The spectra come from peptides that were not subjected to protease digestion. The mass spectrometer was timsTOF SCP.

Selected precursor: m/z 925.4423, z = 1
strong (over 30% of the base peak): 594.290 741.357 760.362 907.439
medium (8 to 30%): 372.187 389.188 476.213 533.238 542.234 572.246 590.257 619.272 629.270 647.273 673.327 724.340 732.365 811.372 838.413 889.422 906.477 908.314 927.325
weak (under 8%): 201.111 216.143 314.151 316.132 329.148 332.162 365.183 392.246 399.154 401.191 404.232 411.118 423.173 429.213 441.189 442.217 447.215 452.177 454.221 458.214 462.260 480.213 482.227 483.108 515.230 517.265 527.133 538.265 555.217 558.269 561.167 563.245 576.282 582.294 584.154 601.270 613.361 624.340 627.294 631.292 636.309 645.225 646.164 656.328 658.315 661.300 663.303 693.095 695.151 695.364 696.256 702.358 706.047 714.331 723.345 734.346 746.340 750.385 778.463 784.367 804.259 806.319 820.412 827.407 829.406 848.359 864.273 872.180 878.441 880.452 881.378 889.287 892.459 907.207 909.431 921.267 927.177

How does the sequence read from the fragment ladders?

The precursor ion (m/z 925.4423, charge 1+) has a neutral mass of 924.435 Da.

y ions in order from the C-terminus, measured from water plus a proton (19.018):
y 594.290: +575.272 = an unresolved gap
y 741.357: +147.067 = F
y 838.413: +97.056 = P
Beyond the last y ion, up to the whole peptide (MH+): 87.03 = S

b-ion series, N-terminus onward, starting at 1.007 (a proton):
b 332.162: +331.155 = an unresolved gap
b 389.188: +57.026 = G
b 476.213: +87.025 = S
b 533.238: +57.025 = G
b 590.257: +57.019 = G
b 647.273: +57.016 = G
b 760.362: +113.089 = L/I
From the last b ion up to MH+ less water: 147.07 = F

The peptide SPFGSGGGLF is the match, with a theoretical mass of 924.434 Da. These steps cannot tell L from I.

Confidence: 99%
Assignments: 594.290 y7 | 741.357 y8 | 838.413 y9 | 332.162 b3 | 389.188 b4 | 476.213 b5 | 533.238 b6 | 590.257 b7 | 647.273 b8 | 760.362 b9 | 576.282 y7-H2O | 723.345 y8-H2O | 820.412 y9-H2O | 515.230 b6-H2O | 572.246 b7-H2O | 629.270 b8-H2O | 732.365 a9 | 907.439 prec-H2O